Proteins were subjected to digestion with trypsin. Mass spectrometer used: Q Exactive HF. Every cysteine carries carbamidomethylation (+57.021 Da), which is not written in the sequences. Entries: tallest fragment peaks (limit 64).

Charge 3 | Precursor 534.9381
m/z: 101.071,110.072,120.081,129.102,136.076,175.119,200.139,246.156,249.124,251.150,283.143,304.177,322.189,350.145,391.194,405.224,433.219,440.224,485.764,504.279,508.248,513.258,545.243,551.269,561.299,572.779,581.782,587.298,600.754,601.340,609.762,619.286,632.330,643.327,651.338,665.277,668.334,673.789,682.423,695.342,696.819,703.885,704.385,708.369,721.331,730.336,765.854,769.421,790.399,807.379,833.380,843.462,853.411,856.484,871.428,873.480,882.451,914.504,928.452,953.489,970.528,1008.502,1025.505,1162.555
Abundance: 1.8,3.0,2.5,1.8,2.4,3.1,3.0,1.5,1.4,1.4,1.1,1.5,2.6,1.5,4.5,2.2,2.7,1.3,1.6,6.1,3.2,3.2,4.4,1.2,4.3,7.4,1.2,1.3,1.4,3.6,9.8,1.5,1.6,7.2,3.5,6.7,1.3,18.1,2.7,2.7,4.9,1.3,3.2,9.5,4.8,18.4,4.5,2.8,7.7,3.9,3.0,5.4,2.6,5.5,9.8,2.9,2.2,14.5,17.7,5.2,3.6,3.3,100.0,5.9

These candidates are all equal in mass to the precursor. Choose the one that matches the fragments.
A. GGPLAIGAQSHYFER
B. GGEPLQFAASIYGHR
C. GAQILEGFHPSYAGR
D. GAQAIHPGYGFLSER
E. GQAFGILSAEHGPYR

The answer is D.

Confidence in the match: 99%
Fragment matches:
m/z 1025.505: y(9)
m/z 928.452: y(8)
m/z 871.428: y(7)
m/z 708.369: y(6)
m/z 572.779: y(10)-H2O²⁺
m/z 504.279: y(4)
m/z 1162.555: y(10)
m/z 391.194: y(3)
m/z 651.338: y(5)
m/z 513.258: y(9)²⁺
m/z 175.119: y(1)
m/z 110.072: H immonium
m/z 853.411: y(7)-H2O
m/z 322.189: AIH internal
m/z 120.081: F immonium
m/z 136.076: Y immonium
m/z 405.224: IHPG internal
m/z 101.071: a(2)
m/z 251.150: IH internal
m/z 581.782: y(10)²⁺